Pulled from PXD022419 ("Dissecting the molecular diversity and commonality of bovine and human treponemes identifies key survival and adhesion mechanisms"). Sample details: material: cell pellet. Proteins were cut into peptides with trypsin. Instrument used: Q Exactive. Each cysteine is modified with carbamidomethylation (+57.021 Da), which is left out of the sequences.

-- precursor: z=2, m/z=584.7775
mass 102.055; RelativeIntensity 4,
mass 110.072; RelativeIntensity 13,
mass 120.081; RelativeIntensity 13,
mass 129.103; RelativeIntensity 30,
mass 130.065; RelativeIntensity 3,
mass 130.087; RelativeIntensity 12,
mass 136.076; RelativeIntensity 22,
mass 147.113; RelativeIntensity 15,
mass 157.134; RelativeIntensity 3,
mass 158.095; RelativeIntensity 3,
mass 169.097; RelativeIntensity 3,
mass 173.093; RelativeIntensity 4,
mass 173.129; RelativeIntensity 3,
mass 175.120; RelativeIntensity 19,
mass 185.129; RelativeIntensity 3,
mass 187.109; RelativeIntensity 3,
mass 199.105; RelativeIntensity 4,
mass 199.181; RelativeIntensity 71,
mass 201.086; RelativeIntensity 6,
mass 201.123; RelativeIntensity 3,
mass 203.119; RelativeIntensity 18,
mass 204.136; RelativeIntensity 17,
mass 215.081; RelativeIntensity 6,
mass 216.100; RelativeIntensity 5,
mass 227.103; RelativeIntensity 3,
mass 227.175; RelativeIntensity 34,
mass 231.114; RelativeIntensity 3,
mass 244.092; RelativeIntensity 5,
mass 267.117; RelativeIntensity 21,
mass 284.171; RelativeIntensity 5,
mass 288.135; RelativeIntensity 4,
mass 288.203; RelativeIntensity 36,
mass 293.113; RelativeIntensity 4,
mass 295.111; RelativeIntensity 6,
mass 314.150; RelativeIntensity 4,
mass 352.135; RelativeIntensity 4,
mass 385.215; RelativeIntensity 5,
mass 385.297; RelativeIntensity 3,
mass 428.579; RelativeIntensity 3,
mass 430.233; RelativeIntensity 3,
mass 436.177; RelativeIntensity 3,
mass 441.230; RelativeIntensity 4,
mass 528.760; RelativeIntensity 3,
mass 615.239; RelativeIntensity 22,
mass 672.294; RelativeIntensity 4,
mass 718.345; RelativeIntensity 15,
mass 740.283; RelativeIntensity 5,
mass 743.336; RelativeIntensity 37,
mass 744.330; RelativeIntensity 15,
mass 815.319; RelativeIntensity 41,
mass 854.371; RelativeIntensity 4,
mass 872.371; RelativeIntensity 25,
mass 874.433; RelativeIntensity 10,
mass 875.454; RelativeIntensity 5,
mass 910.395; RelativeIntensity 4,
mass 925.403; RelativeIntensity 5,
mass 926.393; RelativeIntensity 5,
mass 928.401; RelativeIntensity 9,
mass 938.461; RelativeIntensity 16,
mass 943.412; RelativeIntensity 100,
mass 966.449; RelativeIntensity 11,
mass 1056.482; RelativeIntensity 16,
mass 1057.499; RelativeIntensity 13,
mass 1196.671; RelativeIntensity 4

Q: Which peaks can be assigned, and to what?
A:
ion	m/z
y1 +R	175.12
y2 +I	288.20
y6	718.35
y8 +GV	874.43
b2 +M[Oxidation]F	295.11
b3 +G	352.14
y1-NH3	158.10
y3-H2O	385.22
b2-CH4SO	231.11
b3-CH4SO	288.14
a2	267.12
immonium F	120.08

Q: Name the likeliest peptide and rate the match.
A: M[Oxidation]FGVSNNDIR, probability 98%

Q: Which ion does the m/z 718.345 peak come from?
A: m/z 718.345: y6, the last 6 residues (SNNDIR), charge 1+.

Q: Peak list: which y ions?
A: y1, y2, y6 and y8.

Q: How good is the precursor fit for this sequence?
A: Since the calculated m/z is 584.7744, the error works out to +5.3 ppm.

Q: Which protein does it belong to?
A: Transcription termination/antitermination protein NusA (nusA, A0A0B7GWF1, Treponema phagedenis), residues 1 to 10.